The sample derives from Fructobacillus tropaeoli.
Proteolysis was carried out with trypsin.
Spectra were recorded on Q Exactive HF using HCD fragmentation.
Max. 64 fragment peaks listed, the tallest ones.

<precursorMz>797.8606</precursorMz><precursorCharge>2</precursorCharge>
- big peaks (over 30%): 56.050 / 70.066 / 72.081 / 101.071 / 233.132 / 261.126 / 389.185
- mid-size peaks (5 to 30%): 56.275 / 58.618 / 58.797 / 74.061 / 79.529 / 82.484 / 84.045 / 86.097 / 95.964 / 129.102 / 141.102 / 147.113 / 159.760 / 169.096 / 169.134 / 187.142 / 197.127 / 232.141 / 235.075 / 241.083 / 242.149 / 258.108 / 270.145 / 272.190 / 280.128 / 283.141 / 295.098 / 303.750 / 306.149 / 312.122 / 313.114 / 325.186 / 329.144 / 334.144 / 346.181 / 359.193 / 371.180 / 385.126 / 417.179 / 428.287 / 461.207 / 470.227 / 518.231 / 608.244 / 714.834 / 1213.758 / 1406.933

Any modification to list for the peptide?
Yes, it carries oxidation on M1 and oxidation on M10.

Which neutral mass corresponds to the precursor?
1593.707 Da, where the mass equals 2 times (m/z − 1.00728).

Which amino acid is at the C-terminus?
Arginine, i.e. R.

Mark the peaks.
{"a2": 233.132, "V immonium": 72.081, "Q immonium": 101.071, "b3": 389.185, "b2": 261.126, "y3": 346.181, "E-H2O immonium": 84.045, "y2": 232.141, "b3-CH4SO": 325.186, "L/I immonium": 86.097, "int QEA": 329.144, "b4": 518.231, "y4": 461.207, "b2-CH4SO": 197.127, "b3-H2O": 371.180, "y5": 608.244}

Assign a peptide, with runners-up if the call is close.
{"M[+15.9949]LQEAVDALM[+15.9949]DNGR": "99%"}

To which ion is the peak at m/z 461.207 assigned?
The annotation at m/z 461.207 is y4, which stands for the last 4 residues (DNGR), charge 1+.